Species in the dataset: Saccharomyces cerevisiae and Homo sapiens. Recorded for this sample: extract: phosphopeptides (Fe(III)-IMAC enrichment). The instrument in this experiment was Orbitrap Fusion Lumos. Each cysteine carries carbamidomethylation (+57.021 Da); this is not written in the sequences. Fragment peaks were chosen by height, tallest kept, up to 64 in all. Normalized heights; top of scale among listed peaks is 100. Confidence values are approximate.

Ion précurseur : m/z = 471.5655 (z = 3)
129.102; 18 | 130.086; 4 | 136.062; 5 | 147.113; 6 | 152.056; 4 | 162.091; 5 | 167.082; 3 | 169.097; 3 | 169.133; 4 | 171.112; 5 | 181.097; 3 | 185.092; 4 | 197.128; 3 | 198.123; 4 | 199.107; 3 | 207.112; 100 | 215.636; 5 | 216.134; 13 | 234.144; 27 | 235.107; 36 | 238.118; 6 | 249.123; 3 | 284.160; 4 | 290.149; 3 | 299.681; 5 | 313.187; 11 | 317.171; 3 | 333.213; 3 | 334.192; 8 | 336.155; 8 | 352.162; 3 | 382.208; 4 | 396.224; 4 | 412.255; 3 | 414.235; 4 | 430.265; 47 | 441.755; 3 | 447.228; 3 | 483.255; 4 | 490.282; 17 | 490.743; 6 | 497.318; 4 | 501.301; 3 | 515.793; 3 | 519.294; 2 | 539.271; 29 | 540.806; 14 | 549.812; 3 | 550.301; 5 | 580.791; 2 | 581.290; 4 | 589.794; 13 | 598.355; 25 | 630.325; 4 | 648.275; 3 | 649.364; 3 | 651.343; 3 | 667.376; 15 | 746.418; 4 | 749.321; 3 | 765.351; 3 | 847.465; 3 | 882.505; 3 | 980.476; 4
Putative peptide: SFTPSKS[Phospho]PAPVSK
Conf.: almost certain, 99%
Elemental formula: C60H98N15O22P; Calculated mass: 1411.6748 Da; Precursor mass error: -0.1 ppm; Bond coverage: 11 of 12; Order not shown by the fragments: S1-F2
Labelled peaks:
- 129.102: y1-H2O
- 130.086: y1-NH3
- 147.113: y1
- 167.082: int. PS-H2O
- 169.097: int. PA
- 169.133: int. PV-CO
- 171.112: int. TP-CO
- 181.097: int. TP-H2O
- 185.092: int. PS
- 197.128: int. PV
- 199.107: int. TP
- 207.112: a2
- 215.636: y4^2+
- 216.134: y2-H2O
- 234.144: y2
- 235.107: b2
- 249.123: int. FT
- 284.160: int. PVS
- 299.681: y6^2+
- 313.187: int. PSK
- 333.213: y3
- 334.192: y7-H3PO4^2+
- 336.155: b3
- 412.255: y4-H2O
- 414.235: int. TPSK
- 430.265: y4
- 441.755: y9-H3PO4^2+
- 447.228: y8^2+
- 490.282: y10-H3PO4^2+
- 490.743: y9^2+
- 501.301: y5
- 539.271: y10^2+
- 540.806: y11-H3PO4^2+
- 580.791: y11-H2O^2+
- 589.794: y11^2+
- 598.355: y6
- 630.325: b6-H2O
- 648.275: int. PSKS[Phospho]PA
- 667.376: y7-H3PO4
- 765.351: y7
- 882.505: y9-H3PO4
- 980.476: y9